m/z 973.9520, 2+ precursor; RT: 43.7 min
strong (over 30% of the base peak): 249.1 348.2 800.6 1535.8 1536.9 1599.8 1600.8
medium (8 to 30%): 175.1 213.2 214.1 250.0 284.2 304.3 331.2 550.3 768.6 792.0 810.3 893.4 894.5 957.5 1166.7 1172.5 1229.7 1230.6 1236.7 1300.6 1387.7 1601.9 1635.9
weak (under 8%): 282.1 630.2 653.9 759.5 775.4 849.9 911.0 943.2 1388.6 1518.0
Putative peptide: TM[+15.9949]VPDSAGSQFFIM[+15.9949]VER
Assignment confidence: 99%
Mods: oxidation on M2 and oxidation on M14; Theoretical neutral mass: 1945.8914 Da; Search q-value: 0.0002; From protein: Peptidyl-prolyl cis-trans isomerase (Ccel_1402, B8I1F8); Precursor neutral mass: 1945.889 Da; Order not fixed by the main ion series: T1-M2, P4-D5, S9-Q10, F12-I13, M14-V15
Marked peaks: 175.1 = y1; 304.3 = y2; 550.3 = y4; 810.3 = y6; 957.5 = y7; 1172.5 = y9; 1229.7 = y10; 1300.6 = y11; 1387.7 = y12; 1599.8 = y14; 800.6 = y14^2+; 849.9 = y15^2+; 249.1 = b2; 348.2 = b3; 775.4 = b8; 630.2 = b6-NH3; 1230.6 = y10 isotope; 1388.6 = y12 isotope; 1600.8 = y14 isotope

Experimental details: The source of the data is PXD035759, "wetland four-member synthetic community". A four-species synthetic wetland community (cellulolytic fermenter, sulfate reducer, hydrogenotrophic and acetoclastic methanogens) was grown on cellulose for 7 days, with or without daily sulfate addition, to study cross-feeding and the response to sulfate intrusion. The sample: organism: Ruminiclostridium cellulolyticum + Desulfovibrio vulgaris + Methanospirillum hungatei + Methanosaeta concilii; strain: H10 + Hildenborough + JF-1 + GP6; material: cells (quad-culture cell pellet); medium: modified VM medium with 10 g/L cellulose. Peptides were generated by digestion with trypsin. Spectra were acquired by HCD fragmentation; the instrument was LTQ Orbitrap Elite. MS2 resolution: low (0.5 m/z tolerance).